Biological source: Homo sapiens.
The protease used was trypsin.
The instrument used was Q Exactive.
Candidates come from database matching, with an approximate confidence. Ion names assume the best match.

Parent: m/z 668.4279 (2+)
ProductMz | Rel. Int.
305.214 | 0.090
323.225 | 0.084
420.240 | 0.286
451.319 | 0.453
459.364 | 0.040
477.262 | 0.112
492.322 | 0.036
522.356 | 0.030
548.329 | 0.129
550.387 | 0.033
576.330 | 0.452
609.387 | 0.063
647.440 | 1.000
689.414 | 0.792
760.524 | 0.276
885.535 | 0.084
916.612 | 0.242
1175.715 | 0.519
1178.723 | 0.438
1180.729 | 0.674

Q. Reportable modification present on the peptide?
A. Yes (a TMTpro tag on the N-terminus and a TMTpro tag on K7).

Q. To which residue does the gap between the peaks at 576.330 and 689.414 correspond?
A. The gap is 113.084, which matches leucine or isoleucine (L/I), residue mass 113.084.

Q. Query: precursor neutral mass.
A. The calculation (m/z − 1.00728) × 2 returns 1334.841 Da.

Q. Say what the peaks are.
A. [(305.214, "intact tag"), (420.240, "b1"), (451.319, "y1"), (477.262, "b2"), (550.387, "y2"), (576.330, "b3"), (647.440, "y3"), (689.414, "b4"), (760.524, "y4"), (885.535, "b6"), (916.612, "y6")]

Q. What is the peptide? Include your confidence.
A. [TMTpro]-DGVLPVK[TMTpro], 99%

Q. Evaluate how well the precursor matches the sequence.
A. The mass error is -0.5 ppm, as the calculated m/z is 668.4282.

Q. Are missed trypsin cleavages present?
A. The peptide contains none.